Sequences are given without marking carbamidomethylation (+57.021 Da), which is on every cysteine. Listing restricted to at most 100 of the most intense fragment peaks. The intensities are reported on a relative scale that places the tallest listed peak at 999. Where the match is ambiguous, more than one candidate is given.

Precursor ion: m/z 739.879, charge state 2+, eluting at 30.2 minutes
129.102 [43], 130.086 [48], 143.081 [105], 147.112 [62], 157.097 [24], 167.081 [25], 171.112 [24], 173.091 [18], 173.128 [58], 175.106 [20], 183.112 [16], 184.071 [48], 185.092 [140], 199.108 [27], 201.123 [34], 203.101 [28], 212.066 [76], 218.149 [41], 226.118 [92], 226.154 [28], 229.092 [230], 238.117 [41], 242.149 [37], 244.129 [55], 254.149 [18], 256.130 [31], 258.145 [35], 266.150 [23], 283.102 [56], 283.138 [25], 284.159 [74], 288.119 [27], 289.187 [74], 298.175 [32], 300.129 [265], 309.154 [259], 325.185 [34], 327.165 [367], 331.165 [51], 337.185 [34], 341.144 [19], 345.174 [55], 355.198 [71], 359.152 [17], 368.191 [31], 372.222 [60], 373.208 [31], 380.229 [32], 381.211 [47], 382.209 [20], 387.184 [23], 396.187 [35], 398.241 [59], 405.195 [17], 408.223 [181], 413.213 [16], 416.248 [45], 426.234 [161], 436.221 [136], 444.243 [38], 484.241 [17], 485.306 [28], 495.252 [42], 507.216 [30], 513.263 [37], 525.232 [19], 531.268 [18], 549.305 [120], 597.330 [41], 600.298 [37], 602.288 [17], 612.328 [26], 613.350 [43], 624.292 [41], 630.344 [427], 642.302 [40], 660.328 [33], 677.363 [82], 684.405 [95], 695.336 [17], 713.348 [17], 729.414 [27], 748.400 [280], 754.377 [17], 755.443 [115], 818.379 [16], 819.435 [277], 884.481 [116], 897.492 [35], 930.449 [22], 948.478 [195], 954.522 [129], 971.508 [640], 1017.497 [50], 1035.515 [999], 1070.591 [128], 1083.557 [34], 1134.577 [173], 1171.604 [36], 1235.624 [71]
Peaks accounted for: y1-H2O at 129.102 | y1-NH3 at 130.086 | b2 at 143.081 | y1 at 147.112 | internal AT at 173.091 | internal TT-CO at 175.106 | internal TT-H2O at 185.092 | y2-NH3 at 201.123 | internal TT at 203.101 | y2 at 218.149 | b3-H2O at 226.118 | internal QL at 242.149 | b3 at 244.129 | internal SEA at 288.119 | y3 at 289.187 | b4-H2O at 327.165 | b4 at 345.174 | internal SEAA at 359.152 | y4-CH4SO at 372.222 | internal ATTV at 373.208 | internal VSEA at 387.184 | a5 at 416.248 | b5-H2O at 426.234 | y4 at 436.221 | b5 at 444.243 | y5-CH4SO at 485.306 | b6-H2O at 513.263 | y5 at 549.305 | b7-H2O at 642.302 | y6 at 677.363 | y7-CH4SO at 684.405 | b8-H2O at 713.348 | y7 at 748.400 | y8-CH4SO at 755.443 | y8 at 819.435 | y9-CH4SO at 884.481 | b10 at 930.449 | y9 at 948.478 | y10-CH4SO at 971.508 | y10-H2O at 1017.497 | y10 at 1035.515 | y11 at 1134.577 | y12 at 1235.624
Call: AATTVSEAAQLM[Oxidation]AAK 0.99
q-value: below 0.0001
From protein: Ribosomal protein subunit S4 (SMACR_06066, A0A8S8ZKZ9)
Protein's organism: Sordaria macrospora
Neutral mass: 1477.743 Da
Looks chimeric with: NNAIVM[Oxidation]SSATQEGPAVPKEEK, 3+, precursor 739.37. Ions: b2 at 229.092 | b3 at 300.129 | y3 at 405.195 | b4 at 413.213 | y5 at 630.344 | y6 at 729.414 | y9 at 954.522 | y10 at 1083.557

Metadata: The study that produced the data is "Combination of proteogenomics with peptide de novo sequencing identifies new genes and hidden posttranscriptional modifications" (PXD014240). The sample material stems from Sordaria macrospora. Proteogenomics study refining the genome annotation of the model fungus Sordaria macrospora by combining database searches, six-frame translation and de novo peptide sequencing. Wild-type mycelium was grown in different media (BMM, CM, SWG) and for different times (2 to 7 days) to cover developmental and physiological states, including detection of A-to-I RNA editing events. Recorded for this sample: strain: R19027 (wild type); genotype: wild type; genome: PRJNA391581; material: mycelium; time: 7 days; medium: BMM liquid medium; method: trypsin digestion, pH 8. Digest: trypsin.